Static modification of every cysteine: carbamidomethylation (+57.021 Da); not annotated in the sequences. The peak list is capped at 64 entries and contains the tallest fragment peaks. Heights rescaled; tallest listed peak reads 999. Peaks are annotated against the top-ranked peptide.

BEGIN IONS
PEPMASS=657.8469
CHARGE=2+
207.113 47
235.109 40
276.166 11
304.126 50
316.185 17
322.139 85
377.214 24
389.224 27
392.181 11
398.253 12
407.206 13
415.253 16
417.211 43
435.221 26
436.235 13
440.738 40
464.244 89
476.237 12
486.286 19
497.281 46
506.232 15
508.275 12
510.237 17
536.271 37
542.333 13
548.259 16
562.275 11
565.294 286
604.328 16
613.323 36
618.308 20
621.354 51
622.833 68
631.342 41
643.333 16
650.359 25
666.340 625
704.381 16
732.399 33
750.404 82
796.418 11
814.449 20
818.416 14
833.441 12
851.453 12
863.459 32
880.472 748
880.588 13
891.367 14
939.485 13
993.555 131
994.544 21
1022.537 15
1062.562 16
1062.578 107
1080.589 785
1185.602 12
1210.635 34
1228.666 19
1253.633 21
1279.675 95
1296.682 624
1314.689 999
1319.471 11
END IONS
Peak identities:
ion	m/z
a2	207.11
b2	235.11
y2	276.17
b3-18	304.13
int. K[+86.0368]T	316.19
b3	322.14
y3	377.21
int. SIK[+86.0368]	415.25
b4-18	417.21
b4	435.22
y7^2	440.74
y4	464.24
y8^2	497.28
b10-17^2	562.28
y5	565.29
y10-18^2	613.32
b5-18	631.34
y6	666.34
b6-18	732.40
b6	750.40
b7-18	833.44
b7	851.45
y7	880.47
y8	993.56
y9-18	1062.58
y9	1080.59
parent	1314.69
Call: AYSIK[+86.0368]TTSTTR
Match confidence: fairly high
Mods: hydroxyisobutyrylation on K5 | Matched intensity: 76% | Protein: Keratin, type II cytoskeletal 7 (Krt7, Q9DCV7) | Location: 442-452 | Taxon: Mus musculus | Neutral mass: 1313.679 Da | Order not shown by the fragments: A1-Y2, T10-R11

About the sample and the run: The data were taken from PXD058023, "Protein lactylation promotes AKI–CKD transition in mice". This sample is of Mus musculus origin. The sample: material: kidney. The enzyme used for digestion was trypsin. Note that the instrument was timsTOF Pro. Note that fragments of known charge are reported as if singly charged.